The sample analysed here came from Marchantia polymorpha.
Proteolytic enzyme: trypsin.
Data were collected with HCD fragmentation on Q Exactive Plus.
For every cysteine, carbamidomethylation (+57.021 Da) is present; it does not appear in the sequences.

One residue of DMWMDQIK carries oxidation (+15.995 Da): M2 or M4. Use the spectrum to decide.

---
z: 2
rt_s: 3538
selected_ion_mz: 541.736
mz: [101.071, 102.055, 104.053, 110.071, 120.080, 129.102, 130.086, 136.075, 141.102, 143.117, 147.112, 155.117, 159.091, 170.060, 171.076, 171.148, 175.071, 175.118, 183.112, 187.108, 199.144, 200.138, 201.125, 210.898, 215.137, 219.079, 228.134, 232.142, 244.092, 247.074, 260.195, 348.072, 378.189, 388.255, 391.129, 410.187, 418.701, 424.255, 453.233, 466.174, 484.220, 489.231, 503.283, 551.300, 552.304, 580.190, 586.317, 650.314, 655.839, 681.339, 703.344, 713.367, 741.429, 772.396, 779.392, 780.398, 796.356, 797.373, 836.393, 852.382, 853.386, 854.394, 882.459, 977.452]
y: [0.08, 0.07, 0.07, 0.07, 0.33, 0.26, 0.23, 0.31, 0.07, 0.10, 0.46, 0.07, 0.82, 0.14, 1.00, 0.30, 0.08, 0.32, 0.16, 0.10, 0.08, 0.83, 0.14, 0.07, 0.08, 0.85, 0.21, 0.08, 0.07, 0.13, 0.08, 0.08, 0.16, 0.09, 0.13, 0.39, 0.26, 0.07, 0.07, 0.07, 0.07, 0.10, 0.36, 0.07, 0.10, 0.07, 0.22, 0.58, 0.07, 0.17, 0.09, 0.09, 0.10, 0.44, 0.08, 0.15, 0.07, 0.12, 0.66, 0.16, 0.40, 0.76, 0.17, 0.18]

y6++ at 418.701, y5 at 650.314 and y6 at 836.393 can be explained by M4 but not by M2. M4 carries the modification: DMWM[+15.9949]DQIK.

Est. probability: 99%
Peaks accounted for: 147.112 [y1 +K]; 260.195 [y2 +I]; 388.255 [y3 +Q]; 503.283 [y4 +D]; 650.314 [y5 +M[+15.9949]]; 836.393 [y6 +W]; 418.701 [y6++]; 484.220 [y7++ +M]; 247.074 [b2 +DM]; 580.190 [b4 +WM[+15.9949]]; 129.102 [y1-H2O]; 130.086 [y1-NH3]; 586.317 [y5-CH4SO]; 772.396 [y6-CH4SO]; 410.187 [y6-NH3++]; 219.079 [a2]; 391.129 [M[+15.9949]DQ internal]; 101.071 [imm Q]; 104.053 [imm M]; 159.091 [imm W]